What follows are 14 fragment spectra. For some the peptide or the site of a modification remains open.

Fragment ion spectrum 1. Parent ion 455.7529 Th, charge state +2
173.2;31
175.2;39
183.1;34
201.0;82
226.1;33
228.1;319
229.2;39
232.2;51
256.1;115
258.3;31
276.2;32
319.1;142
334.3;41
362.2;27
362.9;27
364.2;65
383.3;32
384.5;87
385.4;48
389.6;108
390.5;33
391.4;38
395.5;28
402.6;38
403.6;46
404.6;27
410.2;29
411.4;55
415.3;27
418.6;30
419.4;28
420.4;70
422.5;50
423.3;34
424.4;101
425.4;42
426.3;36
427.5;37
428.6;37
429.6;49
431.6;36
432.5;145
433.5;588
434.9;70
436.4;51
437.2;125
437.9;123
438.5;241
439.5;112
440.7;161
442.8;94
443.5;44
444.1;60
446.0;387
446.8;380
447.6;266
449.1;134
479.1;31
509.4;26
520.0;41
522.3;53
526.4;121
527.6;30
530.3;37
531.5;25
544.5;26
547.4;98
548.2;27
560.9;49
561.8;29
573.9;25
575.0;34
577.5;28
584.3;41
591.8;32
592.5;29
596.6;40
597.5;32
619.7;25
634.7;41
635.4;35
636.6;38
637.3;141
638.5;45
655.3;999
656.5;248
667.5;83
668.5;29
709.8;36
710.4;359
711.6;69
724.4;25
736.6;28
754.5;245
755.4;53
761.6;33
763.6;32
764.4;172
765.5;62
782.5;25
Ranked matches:
1) [+57.0215]-VVEHLEK [70%]
Neutral mass: 909.491 Da
Fragment annotation:
  276.2 y2
  526.4 y4
  655.3 y5
  754.5 y6
  256.1 b2
  522.3 b4
  635.4 b5
  764.4 b6
  637.3 y5-H2O
  228.1 a2
  527.6 y4 13C
  638.5 y5-H2O 13C
  656.5 y5 13C
  755.4 y6 13C
  765.5 b6 13C

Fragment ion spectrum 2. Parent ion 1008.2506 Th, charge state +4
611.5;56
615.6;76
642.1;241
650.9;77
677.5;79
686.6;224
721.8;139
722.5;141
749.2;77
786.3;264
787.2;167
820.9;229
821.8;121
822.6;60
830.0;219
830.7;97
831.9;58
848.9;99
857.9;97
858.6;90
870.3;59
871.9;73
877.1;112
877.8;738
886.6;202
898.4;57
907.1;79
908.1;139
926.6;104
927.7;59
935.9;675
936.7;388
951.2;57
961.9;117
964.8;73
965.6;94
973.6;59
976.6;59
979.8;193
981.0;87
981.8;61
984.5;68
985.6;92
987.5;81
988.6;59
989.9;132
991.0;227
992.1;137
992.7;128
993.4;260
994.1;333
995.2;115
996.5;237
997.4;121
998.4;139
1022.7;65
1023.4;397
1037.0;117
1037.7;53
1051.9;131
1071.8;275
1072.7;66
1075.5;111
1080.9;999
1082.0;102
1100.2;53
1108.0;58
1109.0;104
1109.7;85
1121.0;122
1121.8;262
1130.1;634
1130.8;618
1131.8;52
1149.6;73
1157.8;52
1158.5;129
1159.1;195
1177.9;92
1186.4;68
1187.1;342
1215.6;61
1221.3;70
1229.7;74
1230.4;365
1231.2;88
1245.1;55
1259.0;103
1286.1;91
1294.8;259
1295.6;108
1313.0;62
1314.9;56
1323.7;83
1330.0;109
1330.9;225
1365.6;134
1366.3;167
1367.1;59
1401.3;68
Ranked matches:
1) [+57.0215]-RTGPAATTLSDTAAAESLVDSSEVTVIGFFKDVESDSAK [55%]
Neutral mass: 4028.973 Da
Fragment annotation:
  1023.4 y19++
  1130.1 y21++
  1187.1 y22++
  1230.4 y23++
  1401.3 y27++
  611.5 b6
  926.6 b9
  1229.7 b12
  686.6 b14++
  830.0 b17++
  886.6 b18++
  935.9 b19++
  1037.0 b21++
  1245.1 b25++
  996.5 b10-NH3
  721.8 b15++ or y13++
  1080.9 y20++ or b22++
  1294.8 y24++ or b26++
  927.7 b9 13C
  997.4 b10-NH3 13C

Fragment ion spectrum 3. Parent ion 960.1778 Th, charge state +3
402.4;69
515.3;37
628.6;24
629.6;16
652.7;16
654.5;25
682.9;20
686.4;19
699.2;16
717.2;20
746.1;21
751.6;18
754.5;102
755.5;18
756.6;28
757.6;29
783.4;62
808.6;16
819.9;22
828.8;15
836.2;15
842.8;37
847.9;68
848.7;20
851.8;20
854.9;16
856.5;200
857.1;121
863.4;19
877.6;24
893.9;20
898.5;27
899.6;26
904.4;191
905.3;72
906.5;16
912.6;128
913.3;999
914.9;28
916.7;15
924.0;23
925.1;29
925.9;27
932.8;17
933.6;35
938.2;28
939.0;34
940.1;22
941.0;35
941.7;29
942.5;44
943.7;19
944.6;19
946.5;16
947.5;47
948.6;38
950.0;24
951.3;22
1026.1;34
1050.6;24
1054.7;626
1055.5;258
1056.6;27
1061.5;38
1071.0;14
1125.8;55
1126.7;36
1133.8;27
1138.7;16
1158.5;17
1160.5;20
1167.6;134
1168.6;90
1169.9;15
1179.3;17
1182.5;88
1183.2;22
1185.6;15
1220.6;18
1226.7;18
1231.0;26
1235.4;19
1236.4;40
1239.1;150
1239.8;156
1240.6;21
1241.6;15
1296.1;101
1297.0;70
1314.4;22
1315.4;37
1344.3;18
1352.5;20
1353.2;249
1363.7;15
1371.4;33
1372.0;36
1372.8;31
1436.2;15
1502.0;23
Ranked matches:
1) [+57.0215]-GHAAPILYAVWAEAGFLPEAELLNLR [55%]
Neutral mass: 2877.512 Da
Fragment annotation:
  402.4 y3
  515.3 y4
  628.6 y5
  757.6 y6
  1054.7 y9
  1167.6 y10
  914.9 y16++
  1050.6 b10
  754.5 b14++
  856.5 b16++
  913.3 b17++
  1026.1 b19++
  1061.5 b20++
  1182.5 b22++
  1239.1 b23++
  1296.1 b24++
  1353.2 b25++
  904.4 b17-H2O++ or b17-NH3++
  1055.5 y9 13C
  1168.6 y10 13C

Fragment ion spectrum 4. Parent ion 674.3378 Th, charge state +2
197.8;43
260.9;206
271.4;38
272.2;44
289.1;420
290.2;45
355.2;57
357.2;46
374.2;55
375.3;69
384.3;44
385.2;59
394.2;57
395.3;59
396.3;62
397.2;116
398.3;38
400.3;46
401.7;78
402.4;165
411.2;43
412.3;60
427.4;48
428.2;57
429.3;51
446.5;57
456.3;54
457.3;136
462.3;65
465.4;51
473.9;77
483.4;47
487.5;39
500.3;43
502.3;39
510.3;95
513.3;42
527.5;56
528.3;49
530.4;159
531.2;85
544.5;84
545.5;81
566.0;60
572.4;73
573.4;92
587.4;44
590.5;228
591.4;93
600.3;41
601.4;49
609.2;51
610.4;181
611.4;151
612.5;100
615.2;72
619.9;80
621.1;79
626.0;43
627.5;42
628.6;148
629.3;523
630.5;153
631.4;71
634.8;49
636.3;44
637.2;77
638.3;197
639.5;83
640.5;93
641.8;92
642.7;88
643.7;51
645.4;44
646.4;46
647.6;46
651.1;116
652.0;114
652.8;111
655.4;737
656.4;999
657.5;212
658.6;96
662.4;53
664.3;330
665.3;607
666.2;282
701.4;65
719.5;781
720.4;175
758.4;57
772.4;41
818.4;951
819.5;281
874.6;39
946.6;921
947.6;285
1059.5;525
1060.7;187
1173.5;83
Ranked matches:
1) [+57.0215]-C[+57.0215]AIKVEQSAER [85%]
Formula: C54H94N18O20S
Neutral mass: 1346.661 Da
Fragment annotation:
  375.3 y3
  462.3 y4
  590.5 y5
  719.5 y6
  818.4 y7
  946.6 y8
  1059.5 y9
  289.1 b2
  402.4 b3
  530.4 b4
  629.3 b5
  758.4 b6
  1173.5 b10
  357.2 y3-H2O
  572.4 y5-H2O
  573.4 y5-NH3
  701.4 y6-H2O
  384.3 b3-H2O
  513.3 b4-NH3
  374.2 a3
  502.3 a4
  665.3 p-H2O++
  591.4 y5 13C
  630.5 b5 13C
  720.4 y6 13C
  819.5 y7 13C
  947.6 y8 13C
  1060.7 y9 13C

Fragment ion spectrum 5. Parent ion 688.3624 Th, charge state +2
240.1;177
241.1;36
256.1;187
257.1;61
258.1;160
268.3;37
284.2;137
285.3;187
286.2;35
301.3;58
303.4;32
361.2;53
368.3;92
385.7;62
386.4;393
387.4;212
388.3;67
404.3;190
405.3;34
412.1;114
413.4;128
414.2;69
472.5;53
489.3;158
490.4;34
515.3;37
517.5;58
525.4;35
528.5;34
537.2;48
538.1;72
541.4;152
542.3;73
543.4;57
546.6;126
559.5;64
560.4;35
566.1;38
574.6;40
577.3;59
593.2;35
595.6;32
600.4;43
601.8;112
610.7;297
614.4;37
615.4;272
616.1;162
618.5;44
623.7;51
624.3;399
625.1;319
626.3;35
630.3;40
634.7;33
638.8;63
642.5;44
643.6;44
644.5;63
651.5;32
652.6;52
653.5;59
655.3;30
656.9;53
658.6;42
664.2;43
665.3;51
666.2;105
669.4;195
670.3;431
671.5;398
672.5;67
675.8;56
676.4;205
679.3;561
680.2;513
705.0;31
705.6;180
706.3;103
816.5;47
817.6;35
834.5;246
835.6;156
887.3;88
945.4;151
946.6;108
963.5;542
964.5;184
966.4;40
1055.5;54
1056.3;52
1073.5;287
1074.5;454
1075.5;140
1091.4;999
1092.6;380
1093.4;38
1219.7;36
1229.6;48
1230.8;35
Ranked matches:
1) [+57.0215]-VKQEESESVRK [90%]
Formula: C56H98N18O22
Protein's organism: Mus musculus
Neutral mass: 1374.710 Da
Fragment annotation:
  303.4 y2
  489.3 y4
  618.5 y5
  834.5 y7
  963.5 y8
  1091.4 y9
  546.6 y9++
  1219.7 y10
  610.7 y10++
  285.3 b2
  413.4 b3
  542.3 b4
  1073.5 b9
  1229.6 b10
  615.4 b10++
  600.4 y5-H2O
  816.5 y7-H2O
  945.4 y8-H2O
  1074.5 y9-NH3
  268.3 b2-NH3
  525.4 b4-NH3
  1055.5 b9-H2O
  679.3 p-H2O++
  490.4 y4 13C
  835.6 y7 13C
  964.5 y8 13C
  1075.5 y9-NH3 13C
  1092.6 y9 13C
  1230.8 b10 13C

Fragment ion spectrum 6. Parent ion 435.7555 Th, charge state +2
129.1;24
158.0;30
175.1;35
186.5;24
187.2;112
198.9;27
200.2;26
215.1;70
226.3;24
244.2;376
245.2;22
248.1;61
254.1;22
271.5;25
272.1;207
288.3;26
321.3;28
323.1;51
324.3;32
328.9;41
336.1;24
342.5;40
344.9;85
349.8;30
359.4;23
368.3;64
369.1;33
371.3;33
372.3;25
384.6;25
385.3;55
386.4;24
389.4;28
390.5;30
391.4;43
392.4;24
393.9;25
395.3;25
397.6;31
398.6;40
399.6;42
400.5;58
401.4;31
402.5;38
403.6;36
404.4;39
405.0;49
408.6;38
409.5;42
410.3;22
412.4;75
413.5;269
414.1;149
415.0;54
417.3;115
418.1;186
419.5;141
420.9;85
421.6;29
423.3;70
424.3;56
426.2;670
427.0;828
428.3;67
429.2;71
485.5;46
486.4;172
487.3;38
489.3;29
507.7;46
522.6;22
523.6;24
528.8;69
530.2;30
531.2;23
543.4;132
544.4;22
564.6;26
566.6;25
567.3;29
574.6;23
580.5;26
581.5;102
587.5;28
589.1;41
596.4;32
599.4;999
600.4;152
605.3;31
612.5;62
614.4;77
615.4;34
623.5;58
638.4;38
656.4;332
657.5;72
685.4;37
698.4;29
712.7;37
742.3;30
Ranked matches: no reliable match
Neutral mass: 869.496 Da

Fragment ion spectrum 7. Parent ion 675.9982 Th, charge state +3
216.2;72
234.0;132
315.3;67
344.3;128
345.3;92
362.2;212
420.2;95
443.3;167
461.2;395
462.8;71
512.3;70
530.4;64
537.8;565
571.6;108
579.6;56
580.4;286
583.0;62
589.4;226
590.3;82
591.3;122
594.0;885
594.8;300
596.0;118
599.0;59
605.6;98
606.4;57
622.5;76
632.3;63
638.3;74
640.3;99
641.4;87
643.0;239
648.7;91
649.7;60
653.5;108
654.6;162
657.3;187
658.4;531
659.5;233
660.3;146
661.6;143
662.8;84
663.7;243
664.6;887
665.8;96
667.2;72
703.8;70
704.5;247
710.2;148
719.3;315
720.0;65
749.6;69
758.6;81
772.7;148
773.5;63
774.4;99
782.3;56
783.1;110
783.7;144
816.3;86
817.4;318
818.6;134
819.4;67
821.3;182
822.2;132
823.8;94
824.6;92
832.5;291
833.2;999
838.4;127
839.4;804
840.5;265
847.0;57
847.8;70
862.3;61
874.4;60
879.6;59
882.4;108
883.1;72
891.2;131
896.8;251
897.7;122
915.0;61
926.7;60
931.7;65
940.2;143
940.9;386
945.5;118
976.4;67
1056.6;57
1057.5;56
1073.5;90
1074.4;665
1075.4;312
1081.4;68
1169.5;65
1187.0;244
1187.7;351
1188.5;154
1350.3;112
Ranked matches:
1) N[+0.9840]M[+15.9949]AEQIIQEIYSQVQSK [98%]
Formula: C86H140N22O32S
Protein's organism: Mus musculus
Neutral mass: 2024.973 Da
Fragment annotation:
  362.2 y3
  461.2 y4
  589.4 y5
  839.4 y7
  420.2 y7++
  605.6 y10++
  847.0 y14++
  882.4 y15++
  591.3 b5
  817.4 b7
  945.5 b8
  1074.4 b9
  537.8 b9++
  1187.7 b10
  594.0 b10++
  719.3 b12++
  833.2 b14++
  896.8 b15++
  940.9 b16++
  216.2 y2-H2O
  443.3 y4-H2O
  658.4 y6-H2O
  1169.5 b10-H2O
  590.3 y5 13C
  659.5 y6-H2O 13C
  818.6 b7 13C
  840.5 y7 13C
  1075.4 b9 13C
  1188.5 b10 13C

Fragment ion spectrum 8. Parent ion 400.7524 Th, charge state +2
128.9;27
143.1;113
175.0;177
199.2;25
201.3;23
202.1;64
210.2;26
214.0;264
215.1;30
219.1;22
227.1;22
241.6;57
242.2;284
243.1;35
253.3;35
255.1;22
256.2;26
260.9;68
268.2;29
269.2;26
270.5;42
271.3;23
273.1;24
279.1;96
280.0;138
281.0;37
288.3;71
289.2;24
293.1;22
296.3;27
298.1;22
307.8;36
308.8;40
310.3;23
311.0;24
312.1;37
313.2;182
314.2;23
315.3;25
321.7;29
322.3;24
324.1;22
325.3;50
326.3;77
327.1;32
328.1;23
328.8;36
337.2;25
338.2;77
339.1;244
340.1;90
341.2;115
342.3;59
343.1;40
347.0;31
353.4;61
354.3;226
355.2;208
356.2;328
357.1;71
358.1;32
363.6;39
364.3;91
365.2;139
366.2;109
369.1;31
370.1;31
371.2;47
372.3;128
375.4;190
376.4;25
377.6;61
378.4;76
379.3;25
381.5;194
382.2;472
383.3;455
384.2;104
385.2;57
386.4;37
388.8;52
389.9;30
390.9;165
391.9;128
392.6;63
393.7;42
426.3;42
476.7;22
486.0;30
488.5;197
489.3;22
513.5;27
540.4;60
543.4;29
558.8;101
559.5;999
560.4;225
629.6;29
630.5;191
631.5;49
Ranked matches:
1) [+57.0215]-IAAISLR [75%]
2) LQLASLR [10%]
More than one sequence is compatible with the scan.
Neutral mass: 799.490 Da
Fragment annotation for the first candidate:
  288.3 y2
  375.4 y3
  488.5 y4
  559.5 y5
  630.5 y6
  242.2 b2
  313.2 b3
  426.3 b4
  376.4 y3 13C
  489.3 y4 13C
  560.4 y5 13C
  631.5 y6 13C

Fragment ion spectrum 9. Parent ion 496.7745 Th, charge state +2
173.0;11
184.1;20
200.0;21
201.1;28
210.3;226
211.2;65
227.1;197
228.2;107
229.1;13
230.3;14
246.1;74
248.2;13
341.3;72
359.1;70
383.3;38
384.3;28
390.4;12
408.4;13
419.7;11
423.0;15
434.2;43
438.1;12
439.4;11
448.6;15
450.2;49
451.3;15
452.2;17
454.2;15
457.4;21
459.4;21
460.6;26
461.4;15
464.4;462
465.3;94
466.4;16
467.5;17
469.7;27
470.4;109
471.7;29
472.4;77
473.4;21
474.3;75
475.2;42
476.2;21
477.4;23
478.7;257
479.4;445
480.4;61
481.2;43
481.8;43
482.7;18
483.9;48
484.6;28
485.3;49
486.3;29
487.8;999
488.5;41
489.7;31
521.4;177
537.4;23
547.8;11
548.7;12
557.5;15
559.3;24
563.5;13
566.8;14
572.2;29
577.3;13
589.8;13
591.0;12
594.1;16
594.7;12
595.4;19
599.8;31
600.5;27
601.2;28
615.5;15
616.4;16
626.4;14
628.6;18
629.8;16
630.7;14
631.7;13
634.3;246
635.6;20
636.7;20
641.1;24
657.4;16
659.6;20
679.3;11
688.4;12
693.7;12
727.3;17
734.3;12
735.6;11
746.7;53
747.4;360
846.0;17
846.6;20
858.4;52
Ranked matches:
1) [+57.0215]-STLISWTK [65%]
Neutral mass: 991.534 Da
Fragment annotation:
  434.2 y3
  521.4 y4
  634.3 y5
  747.4 y6
  246.1 b2
  359.1 b3
  472.4 b4
  559.3 b5
  487.8 p-H2O++
  473.4 b4 13C

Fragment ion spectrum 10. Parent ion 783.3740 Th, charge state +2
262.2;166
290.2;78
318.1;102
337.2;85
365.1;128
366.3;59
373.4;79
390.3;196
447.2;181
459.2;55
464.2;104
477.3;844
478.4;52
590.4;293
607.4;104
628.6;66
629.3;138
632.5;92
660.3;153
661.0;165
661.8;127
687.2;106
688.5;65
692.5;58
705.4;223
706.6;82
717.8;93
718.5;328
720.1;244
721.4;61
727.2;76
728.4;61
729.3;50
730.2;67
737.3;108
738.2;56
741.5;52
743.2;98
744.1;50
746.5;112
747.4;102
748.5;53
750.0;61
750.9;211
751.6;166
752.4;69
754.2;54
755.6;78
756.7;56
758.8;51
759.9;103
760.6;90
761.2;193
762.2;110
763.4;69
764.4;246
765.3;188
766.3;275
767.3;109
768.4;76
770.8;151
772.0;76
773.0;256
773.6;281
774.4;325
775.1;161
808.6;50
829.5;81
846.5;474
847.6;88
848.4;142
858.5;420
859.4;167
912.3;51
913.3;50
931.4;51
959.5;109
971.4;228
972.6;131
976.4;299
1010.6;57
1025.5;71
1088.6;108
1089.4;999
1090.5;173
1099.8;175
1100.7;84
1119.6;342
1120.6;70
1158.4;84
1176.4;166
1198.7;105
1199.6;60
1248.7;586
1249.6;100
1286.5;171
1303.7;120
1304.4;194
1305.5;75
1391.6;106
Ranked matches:
1) [+57.0215]-M[+15.9949]IEC[+57.0215]IQQLSQSR [75%]
Neutral mass: 1564.733 Da
Fragment annotation:
  262.2 y2
  390.3 y3
  477.3 y4
  590.4 y5
  718.5 y6
  846.5 y7
  959.5 y8
  1119.6 y9
  1248.7 y10
  318.1 b2
  447.2 b3
  607.4 b4
  720.1 b5
  848.4 b6
  976.4 b7
  1089.4 b8
  1176.4 b9
  1391.6 b11
  459.2 y4-H2O
  829.5 y7-NH3
  1158.4 b9-H2O
  290.2 a2
  692.5 a5
  774.4 p-H2O++
  478.4 y4 13C
  847.6 y7 13C
  1090.5 b8 13C
  1120.6 y9 13C
  1249.6 y10 13C

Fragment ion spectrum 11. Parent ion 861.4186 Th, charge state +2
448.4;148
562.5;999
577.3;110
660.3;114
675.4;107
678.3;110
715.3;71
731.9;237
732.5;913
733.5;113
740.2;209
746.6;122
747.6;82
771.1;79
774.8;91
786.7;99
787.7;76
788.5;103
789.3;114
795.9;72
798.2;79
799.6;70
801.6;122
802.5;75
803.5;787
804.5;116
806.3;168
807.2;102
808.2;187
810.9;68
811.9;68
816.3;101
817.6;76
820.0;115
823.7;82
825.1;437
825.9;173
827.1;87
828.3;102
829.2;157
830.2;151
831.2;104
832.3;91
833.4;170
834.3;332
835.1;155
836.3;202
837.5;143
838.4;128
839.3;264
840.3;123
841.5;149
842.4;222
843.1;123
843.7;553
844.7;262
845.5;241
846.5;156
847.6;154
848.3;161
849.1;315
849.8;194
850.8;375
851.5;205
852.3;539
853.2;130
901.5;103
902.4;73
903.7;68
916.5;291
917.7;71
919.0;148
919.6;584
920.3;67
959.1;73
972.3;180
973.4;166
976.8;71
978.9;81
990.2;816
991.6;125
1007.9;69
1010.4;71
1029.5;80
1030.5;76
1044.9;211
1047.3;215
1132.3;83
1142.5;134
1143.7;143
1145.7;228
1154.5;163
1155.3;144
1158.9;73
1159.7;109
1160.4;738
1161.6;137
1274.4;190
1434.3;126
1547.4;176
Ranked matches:
1) [+57.0215]-SVM[+15.9949]DATQIAGLNC[+57.0215]LR [70%]
Neutral mass: 1720.823 Da
Fragment annotation:
  448.4 y3
  562.5 y4
  675.4 y5
  732.5 y6
  803.5 y7
  916.5 y8
  1145.7 y10
  740.2 y13++
  577.3 b5
  678.3 b6
  806.3 b7
  919.6 b8
  1160.4 b11
  715.3 y6-NH3
  660.3 b6-H2O
  788.5 b7-H2O
  901.5 b8-H2O
  1029.5 b10-H2O
  1143.7 b11-NH3
  789.3 b7-NH3 or y14++
  852.3 p-H2O++
  733.5 y6 13C
  804.5 y7 13C
  807.2 b7 13C
  917.7 y8 13C
  1161.6 b11 13C

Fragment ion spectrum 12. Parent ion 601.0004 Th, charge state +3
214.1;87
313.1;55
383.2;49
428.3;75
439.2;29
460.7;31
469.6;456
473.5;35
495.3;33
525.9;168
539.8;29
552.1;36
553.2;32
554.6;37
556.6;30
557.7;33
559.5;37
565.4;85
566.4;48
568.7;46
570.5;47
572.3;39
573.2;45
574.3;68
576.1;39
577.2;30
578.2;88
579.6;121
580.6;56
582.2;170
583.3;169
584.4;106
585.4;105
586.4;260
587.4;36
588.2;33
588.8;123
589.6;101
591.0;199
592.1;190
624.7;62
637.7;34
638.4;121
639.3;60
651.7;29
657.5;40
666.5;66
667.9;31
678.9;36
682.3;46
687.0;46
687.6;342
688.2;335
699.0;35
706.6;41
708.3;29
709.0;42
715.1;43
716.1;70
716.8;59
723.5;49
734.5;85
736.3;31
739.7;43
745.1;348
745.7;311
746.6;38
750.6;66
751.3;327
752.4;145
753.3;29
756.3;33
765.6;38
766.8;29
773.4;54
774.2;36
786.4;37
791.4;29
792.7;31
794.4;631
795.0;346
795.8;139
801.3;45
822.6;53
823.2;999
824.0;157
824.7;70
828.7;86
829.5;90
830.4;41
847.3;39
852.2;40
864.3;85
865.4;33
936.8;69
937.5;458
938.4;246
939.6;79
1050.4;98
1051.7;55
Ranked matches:
1) [+57.0215]-VGVDPLIIPTDYWKK [70%]
Neutral mass: 1799.979 Da
Fragment annotation:
  937.5 y7
  469.6 y7++
  1050.4 y8
  525.9 y8++
  582.2 y9++
  687.6 y11++
  745.1 y12++
  794.4 y13++
  823.2 y14++
  214.1 b2
  428.3 b4
  638.4 b6
  751.3 b7
  864.3 b8
  589.6 b11++
  639.3 b6 13C
  752.4 b7 13C
  865.4 b8 13C
  938.4 y7 13C

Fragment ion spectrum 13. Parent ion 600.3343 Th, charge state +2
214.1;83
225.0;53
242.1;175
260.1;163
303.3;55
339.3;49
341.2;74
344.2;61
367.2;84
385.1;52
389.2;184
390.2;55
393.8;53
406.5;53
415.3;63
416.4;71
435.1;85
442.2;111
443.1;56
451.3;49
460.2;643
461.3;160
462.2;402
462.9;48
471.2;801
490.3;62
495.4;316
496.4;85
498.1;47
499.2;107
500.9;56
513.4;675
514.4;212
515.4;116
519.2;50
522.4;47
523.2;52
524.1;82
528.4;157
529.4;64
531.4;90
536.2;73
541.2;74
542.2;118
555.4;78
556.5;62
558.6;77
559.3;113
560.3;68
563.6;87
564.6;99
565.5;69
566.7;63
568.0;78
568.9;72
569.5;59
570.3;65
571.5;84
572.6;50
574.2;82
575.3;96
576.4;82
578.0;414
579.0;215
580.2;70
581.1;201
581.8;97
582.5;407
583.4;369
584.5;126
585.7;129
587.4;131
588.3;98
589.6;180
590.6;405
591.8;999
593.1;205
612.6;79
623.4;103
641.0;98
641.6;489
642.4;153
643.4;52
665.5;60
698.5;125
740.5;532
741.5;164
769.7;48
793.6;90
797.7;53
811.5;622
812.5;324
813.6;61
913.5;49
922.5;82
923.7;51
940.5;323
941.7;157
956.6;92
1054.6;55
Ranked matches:
1) [+57.0215]-SDEAVKPLGVK [65%]
Neutral mass: 1198.654 Da
Fragment annotation:
  303.3 y3
  416.4 y4
  513.4 y5
  641.6 y6
  740.5 y7
  811.5 y8
  940.5 y9
  471.2 y9++
  528.4 y10++
  260.1 b2
  389.2 b3
  460.2 b4
  559.3 b5
  242.1 b2-H2O
  442.2 b4-H2O
  541.2 b5-H2O
  390.2 b3 13C
  461.3 b4 13C
  514.4 y5 13C
  741.5 y7 13C
  812.5 y8 13C
  941.7 y9 13C

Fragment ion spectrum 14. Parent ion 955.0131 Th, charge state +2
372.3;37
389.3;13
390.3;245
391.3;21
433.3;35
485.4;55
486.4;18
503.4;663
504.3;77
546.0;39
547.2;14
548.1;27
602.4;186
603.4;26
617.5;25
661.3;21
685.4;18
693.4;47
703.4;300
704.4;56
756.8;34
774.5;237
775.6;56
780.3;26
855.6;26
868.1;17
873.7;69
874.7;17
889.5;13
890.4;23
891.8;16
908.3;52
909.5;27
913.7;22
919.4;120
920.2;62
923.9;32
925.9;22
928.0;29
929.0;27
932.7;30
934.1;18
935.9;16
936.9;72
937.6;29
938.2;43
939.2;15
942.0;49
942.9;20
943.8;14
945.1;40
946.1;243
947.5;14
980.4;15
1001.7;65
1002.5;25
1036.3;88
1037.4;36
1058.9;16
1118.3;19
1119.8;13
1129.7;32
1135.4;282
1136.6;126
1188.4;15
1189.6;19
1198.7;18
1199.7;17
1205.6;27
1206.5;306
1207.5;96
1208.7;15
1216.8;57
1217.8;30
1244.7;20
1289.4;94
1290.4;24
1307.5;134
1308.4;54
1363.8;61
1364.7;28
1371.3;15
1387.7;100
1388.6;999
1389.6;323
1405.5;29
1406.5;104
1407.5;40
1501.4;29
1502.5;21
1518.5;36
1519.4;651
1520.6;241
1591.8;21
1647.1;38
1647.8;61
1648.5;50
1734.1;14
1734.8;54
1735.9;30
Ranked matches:
1) [+57.0215]-LFDIFSQQVATVIQSR [75%]
Neutral mass: 1908.012 Da
Fragment annotation:
  390.3 y3
  503.4 y4
  602.4 y5
  703.4 y6
  774.5 y7
  1001.7 y9
  1129.7 y10
  1216.8 y11
  1363.8 y12
  1591.8 y14
  433.3 b3
  693.4 b5
  780.3 b6
  908.3 b7
  1036.3 b8
  1135.4 b9
  1206.5 b10
  1307.5 b11
  1406.5 b12
  1647.8 b14
  1734.8 b15
  372.3 y3-H2O
  485.4 y4-H2O
  855.6 y8-H2O
  890.4 b7-H2O
  1388.6 b12-H2O
  946.1 p-H2O++
  391.3 y3 13C
  504.3 y4 13C
  603.4 y5 13C
  704.4 y6 13C
  775.6 y7 13C
  909.5 b7 13C
  1002.5 y9 13C
  1037.4 b8 13C
  1136.6 b9 13C
  1207.5 b10 13C
  1217.8 y11 13C
  1308.4 b11 13C
  1364.7 y12 13C
  1389.6 b12-H2O 13C
  1407.5 b12 13C
  1735.9 b15 13C

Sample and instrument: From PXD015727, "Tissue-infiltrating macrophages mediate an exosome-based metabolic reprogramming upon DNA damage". Organism of origin: Mus musculus. Peptides were produced with trypsin as the protease. Analysis was carried out on LTQ Orbitrap. The fragment scans are low resolution (about ±0.5 m/z).